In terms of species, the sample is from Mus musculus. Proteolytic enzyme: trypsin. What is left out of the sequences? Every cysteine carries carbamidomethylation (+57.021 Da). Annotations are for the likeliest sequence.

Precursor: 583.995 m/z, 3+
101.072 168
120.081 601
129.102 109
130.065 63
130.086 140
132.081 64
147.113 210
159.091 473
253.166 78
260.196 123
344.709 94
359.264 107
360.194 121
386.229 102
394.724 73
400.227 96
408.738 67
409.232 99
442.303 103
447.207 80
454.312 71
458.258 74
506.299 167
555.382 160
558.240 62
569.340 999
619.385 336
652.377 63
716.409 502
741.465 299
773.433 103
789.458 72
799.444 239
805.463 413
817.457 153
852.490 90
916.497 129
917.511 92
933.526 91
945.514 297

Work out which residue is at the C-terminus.
The residue is lysine (K).

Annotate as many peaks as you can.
{"imm. Q": 101.072, "imm. F": 120.081, "y1-H2O": 129.102, "y1-NH3": 130.086, "y1": 147.113, "imm. W": 159.091, "b2-NH3": 253.166, "y2": 260.196, "y3": 359.264, "int LM[+15.9949]V": 360.194, "y6-NH3++": 394.724, "b7-H2O++": 400.227, "b7++": 409.232, "y4-CH4SO": 442.303, "int WLM[+15.9949]": 447.207, "b4": 454.312, "y4": 506.299, "y5-CH4SO": 555.382, "b5": 569.340, "y5": 619.385, "b6": 716.409, "y6-CH4SO": 741.465, "a7": 789.458, "b7-H2O": 799.444, "y6": 805.463, "b7": 817.457, "y7-NH3": 916.497, "y7": 933.526, "b8": 945.514}

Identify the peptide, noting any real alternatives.
LRALDFTQWLM[+15.9949]VLK
Confidence: 99%